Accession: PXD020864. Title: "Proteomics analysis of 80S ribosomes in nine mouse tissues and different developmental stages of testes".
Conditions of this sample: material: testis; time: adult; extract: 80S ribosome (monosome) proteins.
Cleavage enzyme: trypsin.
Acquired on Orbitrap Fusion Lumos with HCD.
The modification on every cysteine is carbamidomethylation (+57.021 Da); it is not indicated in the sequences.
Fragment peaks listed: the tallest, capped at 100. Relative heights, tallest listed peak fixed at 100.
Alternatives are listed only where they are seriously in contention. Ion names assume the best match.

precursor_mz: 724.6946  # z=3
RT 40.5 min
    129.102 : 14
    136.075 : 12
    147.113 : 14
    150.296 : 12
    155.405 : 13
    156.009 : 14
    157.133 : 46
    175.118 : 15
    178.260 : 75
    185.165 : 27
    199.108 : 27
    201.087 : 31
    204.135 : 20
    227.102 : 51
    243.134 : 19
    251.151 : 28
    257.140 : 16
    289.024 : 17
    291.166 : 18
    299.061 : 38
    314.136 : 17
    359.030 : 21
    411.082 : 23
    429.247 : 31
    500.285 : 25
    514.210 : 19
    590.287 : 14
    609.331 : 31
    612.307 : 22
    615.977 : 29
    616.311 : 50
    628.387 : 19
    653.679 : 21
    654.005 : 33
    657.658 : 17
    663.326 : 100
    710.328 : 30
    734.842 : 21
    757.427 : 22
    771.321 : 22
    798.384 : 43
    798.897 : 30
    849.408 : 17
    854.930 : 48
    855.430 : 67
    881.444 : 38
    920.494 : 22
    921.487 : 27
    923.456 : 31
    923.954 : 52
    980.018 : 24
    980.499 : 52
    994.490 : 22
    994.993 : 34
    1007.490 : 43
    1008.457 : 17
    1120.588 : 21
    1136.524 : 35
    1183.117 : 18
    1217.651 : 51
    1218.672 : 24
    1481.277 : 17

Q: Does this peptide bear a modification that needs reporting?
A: None to report.

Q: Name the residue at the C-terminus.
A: K, lysine.

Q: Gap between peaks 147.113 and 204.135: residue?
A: Gap 57.022: glycine (G), residue mass 57.021.

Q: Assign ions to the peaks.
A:
147.113: y1
204.135: y2
429.247: y4
500.285: y5
628.387: y6
757.427: y7
920.494: y8
1120.588: y10
1217.651: y11
609.331: y11^2
881.444: y16^2
994.490: y18^2
663.326: y18^3
129.102: y1-H2O
157.133: a2
314.136: int. PES
590.287: int. PSLYE
136.075: Imm-Y
994.993: y18^2 13C

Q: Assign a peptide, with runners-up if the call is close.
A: ALPESAEEQPSLYEKAPQGK
Est. probability: 0.99
Alternatives: none